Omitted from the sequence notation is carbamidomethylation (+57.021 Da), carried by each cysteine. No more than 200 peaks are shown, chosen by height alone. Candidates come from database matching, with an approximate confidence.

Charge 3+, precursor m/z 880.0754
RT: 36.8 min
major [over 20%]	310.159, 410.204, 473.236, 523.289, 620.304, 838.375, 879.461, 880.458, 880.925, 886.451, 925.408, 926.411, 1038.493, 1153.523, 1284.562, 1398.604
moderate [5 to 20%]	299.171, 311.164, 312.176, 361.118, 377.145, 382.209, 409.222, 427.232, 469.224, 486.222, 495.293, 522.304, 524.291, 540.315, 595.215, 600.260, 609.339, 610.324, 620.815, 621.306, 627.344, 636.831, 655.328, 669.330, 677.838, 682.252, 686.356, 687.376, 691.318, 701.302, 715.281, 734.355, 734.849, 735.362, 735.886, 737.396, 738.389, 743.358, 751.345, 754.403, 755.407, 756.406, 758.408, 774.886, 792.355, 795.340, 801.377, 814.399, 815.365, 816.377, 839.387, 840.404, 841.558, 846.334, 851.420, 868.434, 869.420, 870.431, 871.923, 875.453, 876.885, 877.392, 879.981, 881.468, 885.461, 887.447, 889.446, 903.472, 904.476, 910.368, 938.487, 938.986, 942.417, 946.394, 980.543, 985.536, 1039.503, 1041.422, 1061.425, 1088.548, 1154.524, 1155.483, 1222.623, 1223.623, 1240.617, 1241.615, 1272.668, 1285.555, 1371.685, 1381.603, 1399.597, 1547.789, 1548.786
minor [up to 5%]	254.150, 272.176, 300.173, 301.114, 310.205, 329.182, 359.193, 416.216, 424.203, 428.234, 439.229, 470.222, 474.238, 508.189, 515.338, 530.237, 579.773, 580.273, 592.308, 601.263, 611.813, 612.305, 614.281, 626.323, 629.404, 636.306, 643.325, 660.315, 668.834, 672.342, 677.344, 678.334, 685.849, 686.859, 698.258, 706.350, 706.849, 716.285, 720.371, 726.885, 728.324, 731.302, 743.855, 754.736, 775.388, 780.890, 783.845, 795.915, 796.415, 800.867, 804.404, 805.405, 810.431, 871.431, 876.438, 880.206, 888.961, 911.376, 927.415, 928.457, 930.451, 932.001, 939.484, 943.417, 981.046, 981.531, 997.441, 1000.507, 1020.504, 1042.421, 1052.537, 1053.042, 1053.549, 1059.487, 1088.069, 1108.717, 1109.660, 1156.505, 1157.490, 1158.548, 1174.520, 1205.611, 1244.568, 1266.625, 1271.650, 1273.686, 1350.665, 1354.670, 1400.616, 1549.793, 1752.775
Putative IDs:
* QLGQLSQMK(+226.08)NMDLSSMFGGDPK	fairly high
Modified residues: biotinylation on K9
Elemental formula: C111H180N30O36S4
Cleavages seen: 17 of 21
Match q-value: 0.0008
Organism: Myxococcus xanthus
Observed mass: 2637.204 Da
Order not fixed by the main ion series: Q1-G3, D20-K22
What each peak is:
925.408  y9+
1153.523  y11+
838.375  y8+
1398.604  y13+
1038.493  y10+
410.204  b4-NH3+
620.304  y6+
886.451  b8+
926.411  y9+ isotope
1284.562  y12+
523.289  b5-NH3+
473.236  y5+
299.171  b3+
1154.524  y11+ isotope
869.420  b8-NH3+
1399.597  y13+ isotope
751.345  y7+
469.224  int K(+226.08)N
540.315  b5+
868.434  b8-H2O+
600.260  int MK(+226.08)N
361.118  int NMD
620.815  b9++
677.838  b10++
427.232  b4+
1240.617  b9+
737.396  b7-H2O+
522.304  b5-H2O+
1039.503  y10+ isotope
621.306  y6+ isotope
1285.555  y12+ isotope
876.885  y14++
627.344  b6+
887.447  b8+ isotope
755.407  b7+
877.392  y14++ isotope
377.145  int FGGD
486.222  int MK(+226.08)
942.417  y15++
609.339  b6-H2O+
409.222  b4-H2O+
738.389  b7-NH3+
1241.615  b9+ isotope
734.355  b11-H2O++
792.355  b12-NH3++
743.358  b11++
669.330  b10-NH3++
524.291  b5-NH3+ isotope
610.324  b6-NH3+
1223.623  b9-H2O+ isotope
756.406  b7+ isotope
1222.623  b9-H2O+
927.415  y9+ 2nd isotope
416.216  y4+
1752.775  y14+
612.305  b9-NH3++
668.834  b10-H2O++
300.173  b3+ isotope
614.281  int QMK(+226.08)
1354.670  b10+
678.334  b10++ isotope
428.234  b4+ isotope
611.813  b9-H2O++
474.238  y5+ isotope
800.867  b12++
743.855  b11++ isotope
997.441  y16-H2O++
329.182  int QLS
731.302  int MK(+226.08)NM
728.324  int QMK(+226.08)N
601.263  int MK(+226.08)N isotope
359.193  y3+

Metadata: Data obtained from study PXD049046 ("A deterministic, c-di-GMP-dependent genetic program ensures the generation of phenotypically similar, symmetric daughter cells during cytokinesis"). Source species: Myxococcus xanthus. Experimental condition: material: cells; treatment: biotin 100 µM and cephalexin 35 µg/ml; time: 4 h; medium: 1% CTT liquid medium; extract: streptavidin enrichment of biotinylated proteins, on-bead tryptic digest. Cleavage enzyme: trypsin. Fragmentation: HCD; instrument: Orbitrap Exploris 480.